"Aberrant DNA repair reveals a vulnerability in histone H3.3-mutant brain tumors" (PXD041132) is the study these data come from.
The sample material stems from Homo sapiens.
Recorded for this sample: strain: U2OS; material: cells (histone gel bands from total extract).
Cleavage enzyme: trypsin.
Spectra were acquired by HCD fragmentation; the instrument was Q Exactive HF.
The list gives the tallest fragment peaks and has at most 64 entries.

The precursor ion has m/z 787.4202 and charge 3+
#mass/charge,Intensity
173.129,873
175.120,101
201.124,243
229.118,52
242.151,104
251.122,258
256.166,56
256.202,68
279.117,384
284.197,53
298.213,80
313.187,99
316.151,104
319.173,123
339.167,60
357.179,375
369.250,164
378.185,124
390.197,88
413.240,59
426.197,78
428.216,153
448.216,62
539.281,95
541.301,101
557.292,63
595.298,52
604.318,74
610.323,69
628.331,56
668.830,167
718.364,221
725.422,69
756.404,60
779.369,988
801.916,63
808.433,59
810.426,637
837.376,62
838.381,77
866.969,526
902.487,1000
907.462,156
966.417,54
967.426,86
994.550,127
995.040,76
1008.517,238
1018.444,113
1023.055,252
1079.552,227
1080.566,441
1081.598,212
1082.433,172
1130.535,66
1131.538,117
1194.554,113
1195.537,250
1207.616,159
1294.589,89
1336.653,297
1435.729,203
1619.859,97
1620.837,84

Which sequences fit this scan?
#1 SLDGK[Propionyl]AIK[Propionyl]VEQATKPSFESGR 90%

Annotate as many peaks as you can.
175.120 = y1, 319.173 = y3, 448.216 = y4, 779.369 = y7, 907.462 = y8, 1008.517 = y9, 1079.552 = y10, 1207.616 = y11, 1336.653 = y12, 668.830 = y12^2+, 1435.729 = y13, 718.364 = y13^2+, 1619.859 = y14, 810.426 = y14^2+, 866.969 = y15^2+, 902.487 = y16^2+, 994.550 = y17^2+, 1023.055 = y18^2+, 1080.566 = y19^2+, 201.124 = b2, 316.151 = b3, 557.292 = b5, 628.331 = b6, 595.298 = y11-H2O^2+, 801.916 = y14-NH3^2+, 539.281 = b5-H2O, 610.323 = b6-H2O, 173.129 = a2, 229.118 = int LD, 242.151 = int GK[Propionyl], 256.166 = int K[Propionyl]A, 256.202 = int K[Propionyl]V-CO, 284.197 = int K[Propionyl]V, 298.213 = int IK[Propionyl], 313.187 = int GK[Propionyl]A, 357.179 = int DGK[Propionyl], 369.250 = int K[Propionyl]AI, 413.240 = int K[Propionyl]VE, 428.216 = int DGK[Propionyl]A, 541.301 = int K[Propionyl]VEQ

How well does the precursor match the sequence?
That is an error of +0.2 ppm, since the calculated m/z is 787.4201.

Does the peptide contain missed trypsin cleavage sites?
No.